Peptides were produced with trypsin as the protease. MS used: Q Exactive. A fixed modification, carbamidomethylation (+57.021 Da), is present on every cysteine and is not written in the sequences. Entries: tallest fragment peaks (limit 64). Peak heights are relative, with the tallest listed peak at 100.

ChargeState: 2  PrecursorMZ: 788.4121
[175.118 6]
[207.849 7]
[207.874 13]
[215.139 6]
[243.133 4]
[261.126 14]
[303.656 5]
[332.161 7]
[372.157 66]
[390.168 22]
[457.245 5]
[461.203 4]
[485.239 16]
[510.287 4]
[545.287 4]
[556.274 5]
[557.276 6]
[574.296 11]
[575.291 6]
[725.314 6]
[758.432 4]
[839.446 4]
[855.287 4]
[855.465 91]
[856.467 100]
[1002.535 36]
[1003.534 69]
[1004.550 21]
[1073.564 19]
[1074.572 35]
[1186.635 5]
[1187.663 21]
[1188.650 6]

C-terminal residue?
Arginine (R).

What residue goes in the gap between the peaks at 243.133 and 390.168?
A difference of 147.035 is observed; it matches methionine (M) with oxidation, residue mass 147.035.

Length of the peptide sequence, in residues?
14 residues long.

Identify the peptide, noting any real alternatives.
ELM[Oxidation]LAFPALVNGER
Estimated confidence: 99%

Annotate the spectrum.
175.118: y1; 855.465: y8; 1073.564: y10; 1186.635: y11; 243.133: b2; 390.168: b3; 574.296: b5; 1002.535: b9; 557.276: y5-NH3; 372.157: b3-H2O; 485.239: b4-H2O; 510.287: b5-CH4SO; 556.274: b5-H2O; 215.139: a2; 261.126: int LM[Oxidation]; 332.161: int M[Oxidation]LA; 856.467: y8 isotope

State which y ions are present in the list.
y1, y8, y10 and y11.

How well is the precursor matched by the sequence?
The calculated m/z is 788.4136, so the error is -1.9 ppm.